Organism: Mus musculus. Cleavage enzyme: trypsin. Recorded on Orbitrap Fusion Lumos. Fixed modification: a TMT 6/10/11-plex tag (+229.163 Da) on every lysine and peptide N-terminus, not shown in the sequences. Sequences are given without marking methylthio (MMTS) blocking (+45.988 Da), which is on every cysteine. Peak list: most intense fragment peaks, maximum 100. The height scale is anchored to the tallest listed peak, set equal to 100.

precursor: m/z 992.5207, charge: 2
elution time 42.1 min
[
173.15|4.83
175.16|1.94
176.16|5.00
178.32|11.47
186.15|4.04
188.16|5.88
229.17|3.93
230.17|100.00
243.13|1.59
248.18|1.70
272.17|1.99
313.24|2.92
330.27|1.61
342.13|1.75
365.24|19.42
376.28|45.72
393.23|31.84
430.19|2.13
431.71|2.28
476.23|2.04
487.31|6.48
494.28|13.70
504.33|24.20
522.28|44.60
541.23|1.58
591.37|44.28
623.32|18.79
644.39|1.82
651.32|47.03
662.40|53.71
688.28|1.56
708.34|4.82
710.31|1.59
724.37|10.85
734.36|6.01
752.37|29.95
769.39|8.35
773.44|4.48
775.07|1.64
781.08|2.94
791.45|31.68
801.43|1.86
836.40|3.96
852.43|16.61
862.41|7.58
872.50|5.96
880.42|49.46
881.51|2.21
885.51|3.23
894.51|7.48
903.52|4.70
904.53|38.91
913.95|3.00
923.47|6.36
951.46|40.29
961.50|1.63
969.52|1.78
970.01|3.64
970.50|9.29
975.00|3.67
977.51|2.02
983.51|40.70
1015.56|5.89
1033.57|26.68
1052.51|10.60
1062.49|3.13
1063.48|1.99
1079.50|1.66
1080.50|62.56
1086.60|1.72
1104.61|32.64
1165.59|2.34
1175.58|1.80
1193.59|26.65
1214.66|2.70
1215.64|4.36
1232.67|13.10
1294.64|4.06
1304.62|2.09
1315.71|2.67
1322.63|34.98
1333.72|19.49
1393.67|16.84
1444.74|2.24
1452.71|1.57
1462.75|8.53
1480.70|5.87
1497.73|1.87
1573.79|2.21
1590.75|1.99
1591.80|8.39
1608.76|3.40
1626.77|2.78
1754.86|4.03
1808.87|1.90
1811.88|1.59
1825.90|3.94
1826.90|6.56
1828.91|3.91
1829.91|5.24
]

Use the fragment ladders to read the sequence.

The uncharged mass of the precursor at m/z 992.5207 (2+) is 1983.027 Da.

y series, reading in from the C-terminus, initial value water plus a proton (19.018):
y1 376.28: +357.26 = K(+229.16)
y2 504.33: +128.05 = Q
y3 591.37: +87.04 = S
y4 662.40: +71.03 = A
y5 791.45: +129.05 = E
y6 904.53: +113.08 = L/I
y7 1033.57: +129.04 = E
y8 1104.61: +71.04 = A
y9 1232.67: +128.06 = Q
y10 1333.72: +101.05 = T
y11 1462.75: +129.03 = E
y12 1591.80: +129.05 = E
Last y ion to whole peptide (MH+): 392.23 = Y with the terminal +229.16

b ions: N-terminus first, starting mass one proton (1.007):
b1 393.23: +392.22 = Y with the terminal +229.16
b2 522.28: +129.05 = E
b3 651.32: +129.04 = E
b4 752.37: +101.05 = T
b5 880.42: +128.05 = Q
b6 951.46: +71.04 = A
b7 1080.50: +129.04 = E
b8 1193.59: +113.09 = L/I
b9 1322.63: +129.04 = E
b10 1393.67: +71.04 = A
b11 1480.70: +87.03 = S
b12 1608.76: +128.06 = Q
How far from the last b ion to MH+ minus water? 357.26 = K(+229.16)

matched_peptide = YEETQAELEASQK; calculated_mass = 1983.020 Da. Caveat: nothing in these steps tells L from I.

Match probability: 99%
Annotated peaks: intact tag (230.17); b7 (1080.50); y4 (662.40); b5 (880.42); b3 (651.32); y1 (376.28); b2 (522.28); y3 (591.37); p-H2O++ (983.51); b6 (951.46); y6 (904.53); b9 (1322.63); y8 (1104.61); b1 (393.23); y5 (791.45); b4 (752.37); y7 (1033.57); b8 (1193.59); y2 (504.33); y10 (1333.72); a1 (365.24); a3 (623.32); b10 (1393.67); a5 (852.43); a2 (494.28); y9 (1232.67); a4 (724.37); a7 (1052.51); y11 (1462.75); y12 (1591.80); b5-H2O (862.41); y2-NH3 (487.31); a6 (923.47); b4-H2O (734.36); y7-H2O (1015.56); b11 (1480.70); y5-H2O (773.44); y9-NH3 (1215.64); a9 (1294.64); b12 (1608.76); b7-H2O (1062.49); y9-H2O (1214.66); y10-H2O (1315.71); a8 (1165.59); y11-H2O (1444.74); y12-H2O (1573.79); int(ETQA) (430.19); b9-H2O (1304.62); b12-H2O (1590.75); b7-NH3 (1063.48); y4-H2O (644.39); b8-H2O (1175.58); y8-H2O (1086.60); int(EL) (243.13); a11 (1452.71)